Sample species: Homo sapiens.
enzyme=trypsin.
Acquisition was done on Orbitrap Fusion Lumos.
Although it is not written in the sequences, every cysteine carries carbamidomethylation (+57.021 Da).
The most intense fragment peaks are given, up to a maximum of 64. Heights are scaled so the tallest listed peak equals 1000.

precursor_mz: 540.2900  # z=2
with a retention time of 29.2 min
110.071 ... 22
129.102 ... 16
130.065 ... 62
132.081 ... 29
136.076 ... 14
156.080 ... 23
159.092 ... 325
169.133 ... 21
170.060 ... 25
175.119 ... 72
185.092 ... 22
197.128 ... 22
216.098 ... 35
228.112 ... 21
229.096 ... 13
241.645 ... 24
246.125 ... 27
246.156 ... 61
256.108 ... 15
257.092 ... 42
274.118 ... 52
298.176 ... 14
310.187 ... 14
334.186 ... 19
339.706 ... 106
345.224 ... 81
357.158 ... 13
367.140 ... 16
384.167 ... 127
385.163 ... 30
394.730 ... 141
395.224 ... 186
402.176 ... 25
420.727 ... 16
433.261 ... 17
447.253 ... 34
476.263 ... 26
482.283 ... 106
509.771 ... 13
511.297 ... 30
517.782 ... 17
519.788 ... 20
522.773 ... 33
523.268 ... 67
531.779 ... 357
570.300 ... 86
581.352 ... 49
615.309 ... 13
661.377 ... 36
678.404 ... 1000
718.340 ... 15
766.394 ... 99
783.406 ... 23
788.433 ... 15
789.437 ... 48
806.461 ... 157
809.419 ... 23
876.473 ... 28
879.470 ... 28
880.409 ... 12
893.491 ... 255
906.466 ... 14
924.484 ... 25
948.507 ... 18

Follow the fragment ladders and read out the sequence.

A neutral mass of 1078.565 Da follows from the precursor at m/z 540.2900 with charge 2+.

y series, C-terminal end first, starting from the mass of water plus a proton (19.018):
y1 175.119: +156.101 = R
y2 246.156: +71.037 = A
y3 345.224: +99.068 = V
y4 482.283: +137.059 = H
y5 581.352: +99.069 = V
y6 678.404: +97.052 = P
y7 806.461: +128.057 = Q
y8 893.491: +87.030 = S
Last y ion to whole peptide (MH+): 186.08 = W

b series, reading in from the N-terminus, initial value a proton (1.007):
b2 274.118: +273.111 = a gap consistent with C(+57.02) + L/I, or S + W
b3 402.176: +128.058 = Q

WSQPVHVAR is the matched peptide, and its calculated mass is 1078.567 Da.

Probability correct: 99%
Fragment annotation:
ion	m/z
y1	175.119
y2	246.156
y3	345.224
y4	482.283
y4++	241.645
y5	581.352
y6	678.404
y6++	339.706
y7	806.461
y8	893.491
y8++	447.253
b2	274.118
b3	402.176
y6-NH3	661.377
y7-NH3	789.437
y7-NH3++	395.224
y8-NH3	876.473
b2-H2O	256.108
b3-H2O	384.167
a2	246.125
precursor-NH3++	531.779
internal PV-CO	169.133
internal PV	197.128
internal SQ	216.098
internal PVH	334.186
immonium H	110.071
immonium W	159.092